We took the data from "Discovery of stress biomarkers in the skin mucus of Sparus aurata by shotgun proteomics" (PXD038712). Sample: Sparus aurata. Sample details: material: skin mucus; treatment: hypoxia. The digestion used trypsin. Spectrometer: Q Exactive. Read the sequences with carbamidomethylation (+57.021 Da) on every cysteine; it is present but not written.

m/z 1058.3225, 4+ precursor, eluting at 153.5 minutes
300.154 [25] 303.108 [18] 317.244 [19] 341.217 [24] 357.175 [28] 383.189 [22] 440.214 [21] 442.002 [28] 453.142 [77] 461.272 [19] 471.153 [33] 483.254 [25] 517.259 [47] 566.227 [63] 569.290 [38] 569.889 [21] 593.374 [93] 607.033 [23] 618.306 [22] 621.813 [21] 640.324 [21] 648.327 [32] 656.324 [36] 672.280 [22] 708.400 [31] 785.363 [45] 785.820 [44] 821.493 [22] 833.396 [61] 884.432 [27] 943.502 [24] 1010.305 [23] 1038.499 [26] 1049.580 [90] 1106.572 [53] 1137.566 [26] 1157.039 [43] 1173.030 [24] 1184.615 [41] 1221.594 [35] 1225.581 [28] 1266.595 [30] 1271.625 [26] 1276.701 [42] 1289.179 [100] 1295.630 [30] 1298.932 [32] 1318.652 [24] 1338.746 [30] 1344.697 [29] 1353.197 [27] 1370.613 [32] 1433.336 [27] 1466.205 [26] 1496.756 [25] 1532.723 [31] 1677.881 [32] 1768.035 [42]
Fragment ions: 1289.18 -> y24(2+); 593.37 -> y5; 1049.58 -> y9; 785.36 -> b7; 1276.70 -> y11; 656.32 -> b6; 1677.88 -> y15; 708.40 -> y6; 1295.63 -> b13-H2O; 1344.70 -> y25-NH3(2+); 357.18 -> int. VGAE; 1225.58 -> b12-NH3; 1353.20 -> y25(2+); 1137.57 -> b11-H2O; 1038.50 -> b10-H2O; 341.22 -> int. LVQ; 821.49 -> y7
Proposed sequence: LNADEIEIASVSALVQPLGVGAEYLNSSLVQPMLDPVIHK, fairly high
Chemical formula: C189H309N47O60S
Calculated mass: 4229.2294 Da
Precursor mass error: +7.4 ppm
Explained intensity: 35%
Bond coverage: 10 of 39
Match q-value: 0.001
Taxon: Sparus aurata
Residues whose order the peaks leave open: L1-I6, I8-V15, P17-L25, N26-L29, V30-Q31, P32-M33, P36-K40